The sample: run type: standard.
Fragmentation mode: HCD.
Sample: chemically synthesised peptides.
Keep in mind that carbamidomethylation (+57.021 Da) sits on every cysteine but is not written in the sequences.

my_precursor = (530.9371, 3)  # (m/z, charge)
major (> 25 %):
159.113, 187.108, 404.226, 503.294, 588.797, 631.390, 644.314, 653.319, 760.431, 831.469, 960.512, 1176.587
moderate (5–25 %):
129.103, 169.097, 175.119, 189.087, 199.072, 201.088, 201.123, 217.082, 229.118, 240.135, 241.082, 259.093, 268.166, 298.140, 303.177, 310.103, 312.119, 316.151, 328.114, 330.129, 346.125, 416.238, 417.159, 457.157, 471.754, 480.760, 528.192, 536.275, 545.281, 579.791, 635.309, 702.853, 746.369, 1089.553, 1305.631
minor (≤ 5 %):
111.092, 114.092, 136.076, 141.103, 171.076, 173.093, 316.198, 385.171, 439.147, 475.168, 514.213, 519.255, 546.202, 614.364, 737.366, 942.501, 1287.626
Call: VSVESEEAEKVTQR
Confidence: 99%
Elemental formula: C65H111N19O27
Monoisotopic mass: 1589.7897 Da
Precursor mass error: -0.1 ppm
Matched peaks: 159.113 -> a2 | 187.108 -> b2 | 588.797 -> y10++ | 653.319 -> y11++ | 831.469 -> y7 | 631.390 -> y5 | 404.226 -> y3 | 503.294 -> y4 | 760.431 -> y6 | 644.314 -> y11-H2O++ | 960.512 -> y8 | 1176.587 -> y10 | 746.369 -> y13++ | 217.082 -> int. ES | 201.123 -> int. VT | 175.119 -> y1 | 229.118 -> int. VE | 702.853 -> y12++ | 346.125 -> int. ESE | 328.114 -> int. ESE-H2O | 480.760 -> y8++ | 1089.553 -> y9 | 1305.631 -> y11 | 189.087 -> int. ES-CO | 199.072 -> int. ES-H2O | 316.151 -> int. SVE | 545.281 -> y9++ | 471.754 -> y8-H2O++ | 416.238 -> y7++ | 268.166 -> b3-H2O | 536.275 -> y9-H2O++ | 169.097 -> b2-H2O | 303.177 -> y2 | 201.088 -> int. EA | 259.093 -> int. EE | 579.791 -> y10-H2O++ | 330.129 -> int. EEA | 312.119 -> int. EEA-H2O | 241.082 -> int. EE-H2O | 417.159 -> int. SEEA | 298.140 -> int. SVE-H2O | 1287.626 -> y11-H2O | 737.366 -> y13-H2O++ | 475.168 -> int. ESEE | 942.501 -> y8-H2O | 614.364 -> y5-NH3 | 316.198 -> y5++ | 173.093 -> int. EA-CO